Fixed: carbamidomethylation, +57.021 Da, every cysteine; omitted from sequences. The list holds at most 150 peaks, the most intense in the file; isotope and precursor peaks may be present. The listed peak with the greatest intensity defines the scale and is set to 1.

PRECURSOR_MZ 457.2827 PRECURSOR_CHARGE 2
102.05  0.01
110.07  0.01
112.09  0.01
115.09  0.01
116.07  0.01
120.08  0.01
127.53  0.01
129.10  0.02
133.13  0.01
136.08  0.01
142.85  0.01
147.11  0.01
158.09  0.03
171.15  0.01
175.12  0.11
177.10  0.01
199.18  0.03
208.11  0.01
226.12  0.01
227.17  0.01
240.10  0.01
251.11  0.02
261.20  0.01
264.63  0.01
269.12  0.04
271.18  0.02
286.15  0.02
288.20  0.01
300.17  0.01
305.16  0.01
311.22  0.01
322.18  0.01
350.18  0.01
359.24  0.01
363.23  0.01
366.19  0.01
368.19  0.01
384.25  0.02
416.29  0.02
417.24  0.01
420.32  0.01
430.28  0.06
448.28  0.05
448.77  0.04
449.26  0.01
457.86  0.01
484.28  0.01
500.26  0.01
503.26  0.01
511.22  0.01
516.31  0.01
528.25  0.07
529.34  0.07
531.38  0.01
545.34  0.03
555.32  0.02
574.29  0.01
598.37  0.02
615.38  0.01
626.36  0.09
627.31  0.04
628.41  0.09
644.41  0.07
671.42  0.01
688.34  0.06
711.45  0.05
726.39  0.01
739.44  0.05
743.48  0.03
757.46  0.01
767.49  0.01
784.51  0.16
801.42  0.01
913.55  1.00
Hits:
  ERVVAALR 99%
Modifications: none | Elemental formula: C39H72N14O11 | Calculated mass: 912.5505 Da | Share of listed intensity explained: 74% | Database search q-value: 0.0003 | Order not fixed by the main ion series: none
Fragment assignments: a1 102.05, imm R-NH3 112.09, y1-NH3 158.09, y1 175.12, b2-NH3 269.12, y2-NH3 271.18, b2 286.15, y2 288.20, y3 359.24, b3-NH3 368.19, y7-NH3++ 384.25, y4 430.28, precursor-H2O++ 448.28, precursor-NH3++ 448.77, b4 484.28, y5 529.34, b5 555.32, a6 598.37, b6 626.36, y6 628.41, a7 711.45, b7 739.44, y7-NH3 767.49, y7 784.51, precursor 913.55

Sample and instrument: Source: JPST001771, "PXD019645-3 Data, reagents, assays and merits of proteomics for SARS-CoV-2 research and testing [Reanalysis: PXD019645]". Sample details: material: cells. Cleaved with trypsin. Instrument for these spectra: Orbitrap Fusion Lumos.